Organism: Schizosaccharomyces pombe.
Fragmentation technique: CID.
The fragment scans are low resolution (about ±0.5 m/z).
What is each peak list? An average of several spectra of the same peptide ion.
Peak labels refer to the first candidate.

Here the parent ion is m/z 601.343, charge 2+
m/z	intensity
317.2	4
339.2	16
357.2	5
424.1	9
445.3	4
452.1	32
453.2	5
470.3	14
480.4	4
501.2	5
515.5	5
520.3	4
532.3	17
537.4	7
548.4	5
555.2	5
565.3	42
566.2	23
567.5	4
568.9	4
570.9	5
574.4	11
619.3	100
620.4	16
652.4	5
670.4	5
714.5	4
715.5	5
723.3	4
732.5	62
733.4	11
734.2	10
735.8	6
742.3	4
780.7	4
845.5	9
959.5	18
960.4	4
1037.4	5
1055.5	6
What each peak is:
mz,ion
317.2,y3
445.3,y4
532.3,y5
619.3,y6
732.5,y7
845.5,y8
959.5,y9
480.4,y9 2+
357.2,b3
470.3,b4
670.4,b6
1055.5,b10
714.5,y7-H2O
339.2,b3-H2O
452.1,b4-H2O
565.3,b5-H2O
652.4,b6-H2O
620.4,y6 iso1
733.4,y7 iso1
960.4,y9 iso1
Best hit: EINLISSQGLK
Posterior probability: 99%
PTMs: none | Chemical formula: C52H92N14O18 | Explained intensity: 74% | Organism: Schizosaccharomyces pombe | Residues whose order the peaks leave open: E1-I2, G9-L10